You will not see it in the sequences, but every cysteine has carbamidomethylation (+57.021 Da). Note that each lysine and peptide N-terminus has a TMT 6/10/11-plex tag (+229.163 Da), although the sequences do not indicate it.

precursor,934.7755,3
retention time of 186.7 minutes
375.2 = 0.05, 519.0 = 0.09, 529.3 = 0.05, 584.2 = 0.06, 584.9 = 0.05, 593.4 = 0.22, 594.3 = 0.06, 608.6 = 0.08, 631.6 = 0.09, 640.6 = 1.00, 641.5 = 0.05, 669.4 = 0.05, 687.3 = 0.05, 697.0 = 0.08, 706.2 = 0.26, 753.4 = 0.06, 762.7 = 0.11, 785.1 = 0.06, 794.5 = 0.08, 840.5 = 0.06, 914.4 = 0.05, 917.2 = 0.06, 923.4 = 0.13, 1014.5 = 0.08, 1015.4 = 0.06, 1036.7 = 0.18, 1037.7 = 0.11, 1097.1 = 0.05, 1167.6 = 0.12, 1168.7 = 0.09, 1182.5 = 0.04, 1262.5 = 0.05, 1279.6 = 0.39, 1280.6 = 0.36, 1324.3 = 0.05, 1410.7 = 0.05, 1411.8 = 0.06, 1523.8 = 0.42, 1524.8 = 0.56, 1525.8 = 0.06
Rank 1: FFGNVELMQDLPPASSSCPSM[+15.9949]SR
Conf.: 99%
Close rivals: none
Mods: oxidation on M21
Formula: C117[13C]4H189N30[15N]O39S3
Mass error: +0.8 ppm
Share of listed intensity explained: 74%
Bond coverage: 11 of 22
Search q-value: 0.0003
Observed mass: 2801.305 Da
Order taken from the database: F1-V5, Q9-D10, P13-A14, P19-R23
Assigned peaks: y5 (593.4), y6 (753.4), y7 (840.5), y9 (1014.5), y11 (1182.5), y12 (1279.6), y12^2 (640.6), y13^2 (697.0), b5 (794.5), b6 (923.4), b7 (1036.7), b7^2 (519.0), b8 (1167.6), b10 (1410.7), b10^2 (706.2), b11 (1523.8), b11^2 (762.7), y12-H2O^2 (631.6), y5 M+1 (594.3), y9 M+1 (1015.4), b7 M+1 (1037.7), b8 M+1 (1168.7), y12 M+1 (1280.6)

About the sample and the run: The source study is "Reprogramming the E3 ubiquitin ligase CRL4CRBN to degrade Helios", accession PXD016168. In terms of species, the sample is from Homo sapiens. Sample conditions: run type: fraction series; strain: Jurkat; material: cells; health: T-cell acute lymphoblastic leukemia cell line; time: 4 hours; tmt channels: vehicle (DMSO) x3, ALV1 1 µM, ALV2 1 µM; fraction: 23. Protease for the digest: trypsin. The measurements used Orbitrap Fusion Lumos as the mass spectrometer and CID for fragmentation. Fragment tolerance: 0.5 m/z.